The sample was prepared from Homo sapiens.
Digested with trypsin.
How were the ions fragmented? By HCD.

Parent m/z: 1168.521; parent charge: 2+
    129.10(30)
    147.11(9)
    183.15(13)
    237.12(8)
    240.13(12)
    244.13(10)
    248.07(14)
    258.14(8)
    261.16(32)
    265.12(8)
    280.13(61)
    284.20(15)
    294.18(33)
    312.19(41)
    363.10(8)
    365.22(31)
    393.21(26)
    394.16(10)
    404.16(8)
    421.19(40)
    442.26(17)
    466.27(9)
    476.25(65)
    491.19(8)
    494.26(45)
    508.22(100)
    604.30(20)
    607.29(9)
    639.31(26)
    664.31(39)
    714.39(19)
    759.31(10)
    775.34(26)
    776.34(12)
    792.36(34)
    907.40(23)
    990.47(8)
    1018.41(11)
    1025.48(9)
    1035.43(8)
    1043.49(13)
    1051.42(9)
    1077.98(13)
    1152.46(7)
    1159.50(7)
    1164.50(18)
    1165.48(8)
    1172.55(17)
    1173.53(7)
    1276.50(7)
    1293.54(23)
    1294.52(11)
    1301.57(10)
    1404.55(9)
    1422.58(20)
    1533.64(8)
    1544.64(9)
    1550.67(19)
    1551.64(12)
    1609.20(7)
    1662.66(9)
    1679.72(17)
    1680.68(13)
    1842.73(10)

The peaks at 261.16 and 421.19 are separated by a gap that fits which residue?
Observed 160.03, residue mass 160.03, matched to cysteine (C) with carbamidomethylation.

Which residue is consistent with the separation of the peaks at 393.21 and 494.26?
Delta = 101.05; match: threonine (T) (residue mass 101.05).

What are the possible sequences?
[Gln->pyro-Glu]-QAPLTYEKEEEQDQGVSC[Carbamidomethyl]NK (prob. 0.99)

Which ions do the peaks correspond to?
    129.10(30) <y1-H2O>
    147.11(9) <y1>
    183.15(13) <?>
    237.12(8) <TY-CO internal>
    240.13(12) <EK-H2O internal>
    244.13(10) <y2-NH3>
    248.07(14) <SC[Carbamidomethyl] internal>
    258.14(8) <EK internal>
    261.16(32) <y2>
    265.12(8) <TY internal>
    280.13(61) <b3>
    284.20(15) <?>
    294.18(33) <PLT-H2O internal>
    312.19(41) <PLT internal>
    363.10(8) <?>
    365.22(31) <a4>
    393.21(26) <b4>
    394.16(10) <TYE internal>
    404.16(8) <y3-NH3>
    421.19(40) <y3>
    442.26(17) <?>
    466.27(9) <a5>
    476.25(65) <b5-H2O>
    491.19(8) <y4-NH3>
    494.26(45) <b5>
    508.22(100) <y4>
    604.30(20) <PLTYE internal>
    607.29(9) <y5>
    639.31(26) <b6-H2O>
    664.31(39) <y6>
    714.39(19) <?>
    759.31(10) <?>
    775.34(26) <y7-NH3>
    776.34(12) <?>
    792.36(34) <y7>
    907.40(23) <y8>
    990.47(8) <?>
    1018.41(11) <?>
    1025.48(9) <b9-H2O>
    1035.43(8) <?>
    1043.49(13) <?>
    1051.42(9) <?>
    1077.98(13) <?>
    1152.46(7) <?>
    1159.50(7) <?>
    1164.50(18) <y10>
    1165.48(8) <?>
    1172.55(17) <b10>
    1173.53(7) <?>
    1276.50(7) <?>
    1293.54(23) <y11>
    1294.52(11) <?>
    1301.57(10) <?>
    1404.55(9) <?>
    1422.58(20) <y12>
    1533.64(8) <y13-NH3>
    1544.64(9) <?>
    1550.67(19) <y13>
    1551.64(12) <?>
    1609.20(7) <?>
    1662.66(9) <?>
    1679.72(17) <y14>
    1680.68(13) <?>
    1842.73(10) <?>

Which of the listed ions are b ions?
b3, b4, b5 and b10.